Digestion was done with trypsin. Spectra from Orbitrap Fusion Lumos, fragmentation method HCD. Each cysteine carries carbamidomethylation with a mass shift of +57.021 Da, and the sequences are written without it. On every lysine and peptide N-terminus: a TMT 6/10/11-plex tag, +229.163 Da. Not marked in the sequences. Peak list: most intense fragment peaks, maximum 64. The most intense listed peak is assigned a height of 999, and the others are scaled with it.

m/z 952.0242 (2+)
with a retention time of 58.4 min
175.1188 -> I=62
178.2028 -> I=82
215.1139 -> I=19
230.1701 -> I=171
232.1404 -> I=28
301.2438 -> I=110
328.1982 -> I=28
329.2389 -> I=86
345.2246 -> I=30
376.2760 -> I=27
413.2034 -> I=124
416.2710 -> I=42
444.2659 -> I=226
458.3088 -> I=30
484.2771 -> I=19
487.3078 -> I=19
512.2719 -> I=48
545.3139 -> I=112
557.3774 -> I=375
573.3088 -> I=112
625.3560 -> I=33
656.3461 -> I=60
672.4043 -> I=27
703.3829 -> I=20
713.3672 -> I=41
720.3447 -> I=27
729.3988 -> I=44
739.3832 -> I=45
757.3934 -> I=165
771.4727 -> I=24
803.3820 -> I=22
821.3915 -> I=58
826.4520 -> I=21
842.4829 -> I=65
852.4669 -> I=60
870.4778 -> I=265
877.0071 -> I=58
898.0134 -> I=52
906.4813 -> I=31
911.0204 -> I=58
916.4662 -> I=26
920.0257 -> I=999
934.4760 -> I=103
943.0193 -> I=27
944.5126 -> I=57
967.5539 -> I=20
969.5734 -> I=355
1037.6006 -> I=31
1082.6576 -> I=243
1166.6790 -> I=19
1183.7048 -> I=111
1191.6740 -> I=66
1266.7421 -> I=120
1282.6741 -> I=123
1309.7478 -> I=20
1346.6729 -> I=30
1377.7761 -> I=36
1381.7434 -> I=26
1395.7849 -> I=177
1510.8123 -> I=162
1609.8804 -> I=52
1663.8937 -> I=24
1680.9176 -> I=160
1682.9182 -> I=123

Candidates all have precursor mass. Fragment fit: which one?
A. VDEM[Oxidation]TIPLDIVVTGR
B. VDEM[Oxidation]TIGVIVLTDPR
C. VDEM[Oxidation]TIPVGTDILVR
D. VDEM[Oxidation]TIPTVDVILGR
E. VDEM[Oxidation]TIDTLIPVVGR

VDEM[Oxidation]TIPTVDVILGR, listed as D.

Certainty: almost certain
Explained peaks: 920.0257 (p-CH4SO^2); 557.3774 (y5); 969.5734 (y9); 870.4778 (b6-CH4SO); 1082.6576 (y10); 444.2659 (b2); 1395.7849 (y13-CH4SO); 230.1701 (tag ion); 757.3934 (b5-CH4SO); 1510.8123 (y14-CH4SO); 413.2034 (internal PTVD); 1282.6741 (b10-CH4SO); 1266.7421 (y12-CH4SO); 545.3139 (a3); 573.3088 (b3); 1183.7048 (y11); 301.2438 (a1); 934.4760 (b6); 329.2389 (b1); 175.1188 (y1); 656.3461 (b4-CH4SO); 821.3915 (b5); 512.2719 (internal PTVDV); 416.2710 (a2); 625.3560 (internal PTVDVI); 906.4813 (a6); 458.3088 (y4); 345.2246 (y3); 1346.6729 (b10); 232.1404 (y2); 328.1982 (y3-NH3); 672.4043 (y6); 943.0193 (p-H2O^2); 720.3447 (b4); 916.4662 (b6-H2O); 1381.7434 (b11-CH4SO); 771.4727 (y7); 803.3820 (b5-H2O); 1166.6790 (y11-NH3); 215.1139 (y2-NH3)